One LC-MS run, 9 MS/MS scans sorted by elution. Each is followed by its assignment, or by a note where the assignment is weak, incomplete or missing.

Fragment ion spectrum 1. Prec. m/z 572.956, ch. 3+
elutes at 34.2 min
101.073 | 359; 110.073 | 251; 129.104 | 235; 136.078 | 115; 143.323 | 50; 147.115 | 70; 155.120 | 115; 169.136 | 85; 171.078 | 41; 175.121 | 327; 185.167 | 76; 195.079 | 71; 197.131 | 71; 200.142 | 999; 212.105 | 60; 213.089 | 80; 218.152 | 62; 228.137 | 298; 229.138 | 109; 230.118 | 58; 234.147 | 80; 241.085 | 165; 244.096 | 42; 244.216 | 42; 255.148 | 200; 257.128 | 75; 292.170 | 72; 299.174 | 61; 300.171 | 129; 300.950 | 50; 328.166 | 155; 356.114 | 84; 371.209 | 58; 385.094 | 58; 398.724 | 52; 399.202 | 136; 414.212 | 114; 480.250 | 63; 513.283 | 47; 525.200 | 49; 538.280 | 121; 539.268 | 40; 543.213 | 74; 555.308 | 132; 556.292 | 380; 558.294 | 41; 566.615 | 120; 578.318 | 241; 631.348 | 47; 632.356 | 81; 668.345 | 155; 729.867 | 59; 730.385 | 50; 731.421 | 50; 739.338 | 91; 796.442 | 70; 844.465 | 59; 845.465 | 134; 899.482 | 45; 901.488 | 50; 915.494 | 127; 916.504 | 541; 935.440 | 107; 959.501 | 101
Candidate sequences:
- QEDSTPVYKGEVQHV as its M+1 isotope, probability 90%
Peaks accounted for: 101.073 a_1; 110.073 imm(H); 136.078 imm(Y); 230.118 a_2; 241.085 b_2-NH3; 255.148 y_2; 356.114 b_3-NH3; 398.724 y_7^2; 480.250 y_8^2; 543.213 b_5-H2O; 566.615 precursor-H2O^3; 578.318 y_10^2; 668.345 y_6; 729.867 y_13^2; 739.338 b_7-H2O; 796.442 y_7; 959.501 y_8

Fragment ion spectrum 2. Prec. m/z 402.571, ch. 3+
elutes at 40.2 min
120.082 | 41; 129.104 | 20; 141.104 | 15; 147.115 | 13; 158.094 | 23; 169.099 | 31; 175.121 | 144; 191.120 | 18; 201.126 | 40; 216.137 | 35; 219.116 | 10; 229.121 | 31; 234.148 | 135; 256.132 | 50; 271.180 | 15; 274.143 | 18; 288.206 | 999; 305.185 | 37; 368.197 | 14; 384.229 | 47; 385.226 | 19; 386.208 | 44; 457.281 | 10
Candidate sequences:
- KTNLFAQGLGR as its M+1 isotope, probability 40%
Peaks accounted for: 120.082 imm(F); 158.094 y_1-NH3; 175.121 y_1; 385.226 y_4-NH3; 457.281 b_4

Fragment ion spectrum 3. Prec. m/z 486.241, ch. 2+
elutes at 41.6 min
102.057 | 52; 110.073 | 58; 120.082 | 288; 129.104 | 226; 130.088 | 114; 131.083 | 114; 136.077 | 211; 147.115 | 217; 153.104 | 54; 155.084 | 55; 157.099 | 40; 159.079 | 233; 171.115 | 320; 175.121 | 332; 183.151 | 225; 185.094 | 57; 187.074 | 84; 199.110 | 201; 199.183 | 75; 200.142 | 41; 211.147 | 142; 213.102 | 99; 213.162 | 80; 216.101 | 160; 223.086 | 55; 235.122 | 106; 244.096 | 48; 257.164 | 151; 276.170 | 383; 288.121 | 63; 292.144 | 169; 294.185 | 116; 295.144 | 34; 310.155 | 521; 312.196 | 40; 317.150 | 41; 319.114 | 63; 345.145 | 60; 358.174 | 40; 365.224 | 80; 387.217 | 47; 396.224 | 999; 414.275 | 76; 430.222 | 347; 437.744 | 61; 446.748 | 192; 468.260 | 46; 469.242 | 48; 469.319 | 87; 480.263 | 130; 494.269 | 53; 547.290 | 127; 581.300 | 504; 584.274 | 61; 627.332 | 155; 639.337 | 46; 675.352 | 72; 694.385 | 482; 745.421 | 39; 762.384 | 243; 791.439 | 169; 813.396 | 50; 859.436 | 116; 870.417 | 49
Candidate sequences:
- TGGEFGLPHG, probability 99%
Peaks accounted for: 102.057 imm(E); 110.073 imm(H); 120.082 imm(F); 131.083 a_2; 159.079 b_2; 213.102 y_2; 216.101 b_3; 292.144 y_3-H2O; 310.155 y_3; 317.150 a_4; 345.145 b_4; 480.263 y_5; 627.332 y_6; 813.396 y_8; 870.417 y_9

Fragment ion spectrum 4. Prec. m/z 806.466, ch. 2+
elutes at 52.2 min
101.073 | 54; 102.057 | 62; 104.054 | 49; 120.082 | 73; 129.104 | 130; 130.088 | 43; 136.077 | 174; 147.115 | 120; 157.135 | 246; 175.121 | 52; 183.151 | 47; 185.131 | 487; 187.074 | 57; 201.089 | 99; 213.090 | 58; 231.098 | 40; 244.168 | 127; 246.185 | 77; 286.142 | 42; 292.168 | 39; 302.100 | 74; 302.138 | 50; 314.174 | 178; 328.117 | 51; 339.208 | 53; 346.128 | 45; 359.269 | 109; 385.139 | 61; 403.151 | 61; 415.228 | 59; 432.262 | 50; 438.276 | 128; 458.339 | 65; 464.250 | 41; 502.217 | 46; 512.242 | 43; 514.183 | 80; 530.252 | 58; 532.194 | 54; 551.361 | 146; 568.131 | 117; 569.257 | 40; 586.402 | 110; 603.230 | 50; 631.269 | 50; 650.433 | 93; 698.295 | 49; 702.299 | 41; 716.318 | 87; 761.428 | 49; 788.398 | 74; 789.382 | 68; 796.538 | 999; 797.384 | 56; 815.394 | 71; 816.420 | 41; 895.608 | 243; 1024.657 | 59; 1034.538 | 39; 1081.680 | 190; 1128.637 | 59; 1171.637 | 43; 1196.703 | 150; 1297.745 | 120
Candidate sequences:
- LAETDGEVPIGAVIVK as its M+1 isotope, probability 99%
Peaks accounted for: 102.057 imm(E); 129.104 y_1-H2O; 130.088 y_1-NH3; 147.115 y_1; 157.135 a_2; 185.131 b_2; 187.074 internal GE; 201.089 internal AE; 213.090 internal ET-H2O; 231.098 internal ET; 246.185 y_2; 286.142 internal GEV; 302.100 internal DGE; 302.138 internal AET; 314.174 b_3; 328.117 internal ETD-H2O; 339.208 internal PIGA; 346.128 internal ETD; 359.269 y_3; 403.151 internal ETDG; 415.228 b_4; 438.276 internal PIGAV; 458.339 y_4; 512.242 b_5-H2O; 530.252 b_5; 551.361 internal PIGAVI; 586.402 y_6; 716.318 b_7; 796.538 y_8; 797.384 b_8-H2O; 815.394 b_8; 895.608 y_9; 1024.657 y_10; 1081.680 y_11; 1196.703 y_12; 1297.745 y_13

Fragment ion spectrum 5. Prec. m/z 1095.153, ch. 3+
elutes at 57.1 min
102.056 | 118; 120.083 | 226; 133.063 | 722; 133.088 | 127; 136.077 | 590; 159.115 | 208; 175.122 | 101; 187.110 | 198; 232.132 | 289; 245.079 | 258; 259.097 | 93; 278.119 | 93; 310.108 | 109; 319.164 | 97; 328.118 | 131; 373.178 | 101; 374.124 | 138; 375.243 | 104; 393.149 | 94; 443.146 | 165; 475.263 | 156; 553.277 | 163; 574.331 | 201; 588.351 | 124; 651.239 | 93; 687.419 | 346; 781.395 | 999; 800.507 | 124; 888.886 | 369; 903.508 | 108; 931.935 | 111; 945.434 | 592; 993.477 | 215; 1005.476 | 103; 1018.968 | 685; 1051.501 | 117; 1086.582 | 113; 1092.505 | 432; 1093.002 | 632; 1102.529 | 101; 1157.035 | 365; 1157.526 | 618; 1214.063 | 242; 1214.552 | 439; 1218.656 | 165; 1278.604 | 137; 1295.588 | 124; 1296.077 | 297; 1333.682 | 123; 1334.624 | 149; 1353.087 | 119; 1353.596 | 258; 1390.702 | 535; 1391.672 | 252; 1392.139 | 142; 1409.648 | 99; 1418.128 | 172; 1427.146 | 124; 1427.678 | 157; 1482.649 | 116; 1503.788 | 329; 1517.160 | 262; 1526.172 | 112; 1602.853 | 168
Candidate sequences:
- SPRPDIDPDLGDMHDDIFFENYDEESVN as its M+2 isotope, probability 65%
- SPRPDIDPDLGDMHDDIFFEN(+0.98)YDEESVN as its M+1 isotope, probability 35%
Peaks accounted for, assuming the first: 102.056 imm(E); 120.083 imm(F); 133.063 y_1; 136.077 imm(Y); 232.132 y_2; 319.164 y_3; 328.118 internal DPD; 374.124 internal DEE; 393.149 internal NYD; 553.277 b_5; 781.395 b_7; 888.886 b_16^2; 945.434 b_17^2; 993.477 b_9; 1018.968 b_18^2; 1092.505 b_19^2; 1093.002 b_19^2 isotope; 1157.035 b_20^2; 1214.063 b_21^2; 1278.604 b_12; 1295.588 b_22^2; 1353.087 b_23^2; 1353.596 b_23^2 isotope; 1409.648 b_13; 1517.160 b_26-NH3^2

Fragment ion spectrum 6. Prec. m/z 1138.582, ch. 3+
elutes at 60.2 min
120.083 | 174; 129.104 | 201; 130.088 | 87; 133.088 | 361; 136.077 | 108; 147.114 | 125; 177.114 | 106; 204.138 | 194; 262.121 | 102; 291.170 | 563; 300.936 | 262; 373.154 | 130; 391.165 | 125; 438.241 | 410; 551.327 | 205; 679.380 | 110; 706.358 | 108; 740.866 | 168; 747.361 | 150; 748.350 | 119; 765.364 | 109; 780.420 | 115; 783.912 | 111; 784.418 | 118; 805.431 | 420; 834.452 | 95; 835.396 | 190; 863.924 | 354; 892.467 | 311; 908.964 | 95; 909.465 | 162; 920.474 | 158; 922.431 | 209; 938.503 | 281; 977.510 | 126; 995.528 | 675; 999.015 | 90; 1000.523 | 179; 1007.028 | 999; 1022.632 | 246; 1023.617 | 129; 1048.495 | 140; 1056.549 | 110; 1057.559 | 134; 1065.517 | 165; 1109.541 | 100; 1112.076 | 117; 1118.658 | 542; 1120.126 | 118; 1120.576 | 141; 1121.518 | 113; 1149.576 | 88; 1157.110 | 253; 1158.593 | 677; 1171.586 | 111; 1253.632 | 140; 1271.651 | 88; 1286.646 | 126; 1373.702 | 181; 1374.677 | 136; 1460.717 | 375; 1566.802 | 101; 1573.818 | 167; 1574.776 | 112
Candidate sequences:
- KQGSGTFVSPTYSSALDIISSQYGGTTQLFSGK as its M+1 isotope, probability 99%
Peaks accounted for: 120.083 imm(F); 129.104 y_1-H2O; 130.088 y_1-NH3; 136.077 imm(Y); 147.114 y_1; 204.138 y_2; 291.170 y_3; 438.241 y_4; 551.327 y_5; 679.380 y_6; 706.358 b_7; 740.866 b_15-H2O^2; 780.420 y_7; 805.431 b_8; 863.924 b_17^2; 892.467 b_9; 920.474 b_18^2; 938.503 y_9; 977.510 y_10-H2O; 995.528 y_10; 1158.593 y_11; 1253.632 b_12; 1286.646 y_12; 1373.702 y_13; 1460.717 y_14; 1573.818 y_15

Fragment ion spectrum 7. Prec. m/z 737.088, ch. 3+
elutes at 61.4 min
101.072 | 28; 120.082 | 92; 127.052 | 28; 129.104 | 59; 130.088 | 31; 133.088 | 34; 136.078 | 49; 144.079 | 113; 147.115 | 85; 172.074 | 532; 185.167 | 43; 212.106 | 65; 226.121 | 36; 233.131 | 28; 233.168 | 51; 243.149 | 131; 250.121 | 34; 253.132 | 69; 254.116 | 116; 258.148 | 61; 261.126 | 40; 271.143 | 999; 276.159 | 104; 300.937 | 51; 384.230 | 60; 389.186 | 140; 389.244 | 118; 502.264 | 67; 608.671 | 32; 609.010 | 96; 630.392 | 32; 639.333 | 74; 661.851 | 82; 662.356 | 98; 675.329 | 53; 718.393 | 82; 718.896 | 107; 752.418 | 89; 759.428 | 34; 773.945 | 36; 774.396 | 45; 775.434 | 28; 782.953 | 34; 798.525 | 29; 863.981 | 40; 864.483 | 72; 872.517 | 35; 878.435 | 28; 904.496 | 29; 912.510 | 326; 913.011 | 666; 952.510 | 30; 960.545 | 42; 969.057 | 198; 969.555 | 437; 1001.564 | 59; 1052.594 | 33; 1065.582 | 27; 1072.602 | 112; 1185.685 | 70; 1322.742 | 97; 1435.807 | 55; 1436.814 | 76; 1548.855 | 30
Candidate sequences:
- NGVLPYQLHLAELEQIIEK as its M+2 isotope, probability 99%
Peaks accounted for: 101.072 imm(Q); 129.104 y_1-H2O; 130.088 y_1-NH3; 136.078 imm(Y); 144.079 a_2; 147.115 y_1; 172.074 b_2; 233.131 internal PY-CO; 243.149 a_3; 253.132 b_3-H2O; 254.116 b_3-NH3; 258.148 y_2-H2O; 261.126 internal PY; 271.143 b_3; 276.159 y_2; 384.230 b_4; 389.186 internal PYQ; 389.244 y_3; 630.392 y_5; 639.333 internal PYQLH; 752.418 internal PYQLHL; 759.428 y_6; 773.945 y_13-NH3^2; 863.981 y_14^2; 864.483 y_14^2 isotope; 872.517 y_7; 912.510 y_15^2; 913.011 y_15^2 isotope; 960.545 y_16-NH3^2; 969.057 y_16^2; 969.555 y_16^2 isotope; 1001.564 y_8; 1072.602 y_9; 1185.685 y_10; 1322.742 y_11

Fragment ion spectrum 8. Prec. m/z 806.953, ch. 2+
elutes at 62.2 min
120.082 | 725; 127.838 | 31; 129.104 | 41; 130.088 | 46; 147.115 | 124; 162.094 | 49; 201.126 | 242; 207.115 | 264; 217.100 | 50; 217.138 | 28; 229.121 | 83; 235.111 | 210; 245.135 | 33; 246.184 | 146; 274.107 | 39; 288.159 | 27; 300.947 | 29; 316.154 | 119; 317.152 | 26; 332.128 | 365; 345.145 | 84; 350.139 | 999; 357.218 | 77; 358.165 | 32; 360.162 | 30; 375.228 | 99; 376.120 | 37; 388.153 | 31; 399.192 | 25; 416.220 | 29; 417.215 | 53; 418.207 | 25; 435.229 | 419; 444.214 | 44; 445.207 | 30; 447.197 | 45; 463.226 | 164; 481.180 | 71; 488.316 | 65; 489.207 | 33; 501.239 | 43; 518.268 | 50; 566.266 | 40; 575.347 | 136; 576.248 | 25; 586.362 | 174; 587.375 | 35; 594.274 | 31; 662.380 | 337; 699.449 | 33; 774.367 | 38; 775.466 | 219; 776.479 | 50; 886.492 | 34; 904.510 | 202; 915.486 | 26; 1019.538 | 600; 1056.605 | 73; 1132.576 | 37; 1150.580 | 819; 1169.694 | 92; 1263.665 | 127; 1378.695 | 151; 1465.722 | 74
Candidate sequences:
- GTDAVIDELLPQLTK, probability 75%
Peaks accounted for: 129.104 y_1-H2O; 130.088 y_1-NH3; 147.115 y_1; 274.107 b_3; 317.152 a_4; 345.145 b_4; 416.220 a_5; 444.214 b_5; 586.362 y_5; 699.449 y_6; 1056.605 y_9; 1169.694 y_10

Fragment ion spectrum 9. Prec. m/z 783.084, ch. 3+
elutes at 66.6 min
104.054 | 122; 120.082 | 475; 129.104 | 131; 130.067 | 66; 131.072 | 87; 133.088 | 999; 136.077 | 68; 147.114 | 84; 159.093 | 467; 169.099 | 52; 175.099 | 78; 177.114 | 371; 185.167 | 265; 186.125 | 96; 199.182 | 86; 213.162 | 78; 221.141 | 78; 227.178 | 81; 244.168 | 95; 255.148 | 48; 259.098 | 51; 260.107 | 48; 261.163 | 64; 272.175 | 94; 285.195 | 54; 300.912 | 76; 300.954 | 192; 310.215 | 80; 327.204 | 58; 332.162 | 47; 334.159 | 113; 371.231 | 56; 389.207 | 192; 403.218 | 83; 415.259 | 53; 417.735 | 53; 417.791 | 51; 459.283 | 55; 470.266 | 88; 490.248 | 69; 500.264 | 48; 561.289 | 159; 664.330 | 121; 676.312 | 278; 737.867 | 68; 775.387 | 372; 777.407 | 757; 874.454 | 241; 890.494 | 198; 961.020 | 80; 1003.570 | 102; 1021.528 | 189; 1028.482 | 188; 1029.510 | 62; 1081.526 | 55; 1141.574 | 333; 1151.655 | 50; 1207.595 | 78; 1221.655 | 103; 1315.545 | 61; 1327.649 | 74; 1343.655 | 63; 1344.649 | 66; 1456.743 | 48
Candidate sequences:
- GKVPAYMGSSFAFIIPMASLMK as its M+1 isotope, probability 90%
Peaks accounted for: 104.054 imm(M); 120.082 imm(F); 129.104 y_1-H2O; 136.077 imm(Y); 147.114 y_1; 169.099 b_2-NH3; 186.125 b_2; 285.195 b_3; 332.162 internal PAY; 389.207 y_7^2; 777.407 y_7; 890.494 y_8; 1003.570 y_9; 1343.655 b_13; 1344.649 b_13 isotope; 1456.743 b_14

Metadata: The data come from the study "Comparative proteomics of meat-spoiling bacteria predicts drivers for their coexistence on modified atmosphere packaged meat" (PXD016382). Experimental condition: material: bacterial cells; medium: meat simulation medium; time: exponential growth phase. The proteins had been digested by trypsin. The spectra come from Q Exactive HF-X, and fragmentation was by HCD.